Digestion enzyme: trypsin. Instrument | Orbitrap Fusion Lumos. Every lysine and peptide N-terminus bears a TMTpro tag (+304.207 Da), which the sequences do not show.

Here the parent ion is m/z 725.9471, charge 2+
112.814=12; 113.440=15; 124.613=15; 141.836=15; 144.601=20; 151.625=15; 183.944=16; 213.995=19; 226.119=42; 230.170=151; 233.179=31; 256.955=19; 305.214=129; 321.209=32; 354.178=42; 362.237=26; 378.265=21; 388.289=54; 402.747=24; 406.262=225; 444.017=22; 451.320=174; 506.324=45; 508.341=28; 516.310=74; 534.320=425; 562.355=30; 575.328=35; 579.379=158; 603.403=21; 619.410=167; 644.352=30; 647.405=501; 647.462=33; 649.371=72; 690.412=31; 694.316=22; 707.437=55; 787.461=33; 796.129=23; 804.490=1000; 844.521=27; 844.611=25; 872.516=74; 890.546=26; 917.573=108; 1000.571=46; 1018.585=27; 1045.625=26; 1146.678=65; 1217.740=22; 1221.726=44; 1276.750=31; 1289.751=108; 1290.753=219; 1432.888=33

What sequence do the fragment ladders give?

The precursor's neutral mass is 1449.880 Da, given m/z 725.9471 and charge 2+.

For the y series, read from the C-terminus and start from water plus a proton (19.018):
y1 451.320: +432.302 = K(+304.21)
y2 579.379: +128.059 = Q
y3 707.437: +128.058 = Q
y4 804.490: +97.053 = P
y5 917.573: +113.083 = L/I
y6 1045.625: +128.052 = Q
From: last y ion; to: whole peptide (MH+); difference: 405.26 = T with the terminal +304.21

Reading the b ions from the N-terminus, with a proton (1.007) as the start:
b1 406.262: +405.255 = T with the terminal +304.21
b2 534.320: +128.058 = Q
b3 647.405: +113.085 = L/I
b5 872.516: +225.111 = a gap, perhaps P + Q
b6 1000.571: +128.055 = Q
Interval from the last b ion to the full peptide (MH+ less H2O): 432.31 = K(+304.21)

The spectrum is assigned to TQLPQQK, calculated mass 1449.880 Da. These steps cannot tell L from I.

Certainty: confident
Identified fragments:
- y1 +K, 451.32
- y2 +Q, 579.38
- y3 +Q, 707.44
- y4 +P, 804.49
- y4^2, 402.75
- y5 +L, 917.57
- y6 +Q, 1045.63
- b1 +T, 406.26
- b2 +Q, 534.32
- b3 +L, 647.41
- b5 +PQ, 872.52
- b6 +Q, 1000.57
- y2-NH3, 562.36
- y3-NH3, 690.41
- y4-NH3, 787.46
- b2-H2O, 516.31
- a1, 378.27
- a2, 506.32
- a3, 619.41
- a5, 844.52
- internal-PQ, 226.12
- internal-PQQ, 354.18
- cleaved tag, 305.21